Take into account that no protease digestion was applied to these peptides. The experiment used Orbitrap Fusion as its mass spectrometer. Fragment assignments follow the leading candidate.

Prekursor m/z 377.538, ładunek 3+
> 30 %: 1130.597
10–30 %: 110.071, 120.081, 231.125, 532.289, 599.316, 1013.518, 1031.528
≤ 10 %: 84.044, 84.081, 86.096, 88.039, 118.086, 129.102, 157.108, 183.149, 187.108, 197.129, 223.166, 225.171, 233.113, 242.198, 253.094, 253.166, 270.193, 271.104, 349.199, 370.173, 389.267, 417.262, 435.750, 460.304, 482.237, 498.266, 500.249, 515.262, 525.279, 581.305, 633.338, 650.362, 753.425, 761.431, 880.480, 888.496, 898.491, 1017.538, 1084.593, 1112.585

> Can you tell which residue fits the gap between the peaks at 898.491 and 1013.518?
Gap of 115.027 observed, consistent with residue mass 115.027 for aspartate (D).

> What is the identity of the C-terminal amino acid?
Valine, V.

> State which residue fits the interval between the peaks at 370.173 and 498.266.
Taking the difference yields 128.093, in agreement with lysine (K), residue mass 128.095.

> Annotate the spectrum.
- 118.086: y1 +V
- 233.113: y2 +D
- 370.173: y3 +H
- 498.266: y4 +K
- 599.316: y5 +T
- 270.193: b2 +RL
- 417.262: b3 +F
- 532.289: b4 +D
- 633.338: b5 +T
- 761.431: b6 +K
- 898.491: b7 +H
- 1013.518: b8 +D
- 581.305: y5-H2O
- 253.166: b2-NH3
- 515.262: b4-NH3
- 880.480: b7-H2O
- 242.198: a2
- 389.267: a3
- 1130.597: parent
- 253.094: internal HD
- 482.237: internal DTKH
- 84.081: imm. K-NH3
- 86.096: imm. L/I
- 88.039: imm. D
- 110.071: imm. H
- 120.081: imm. F

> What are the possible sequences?
  RLFDTKHDV | 99%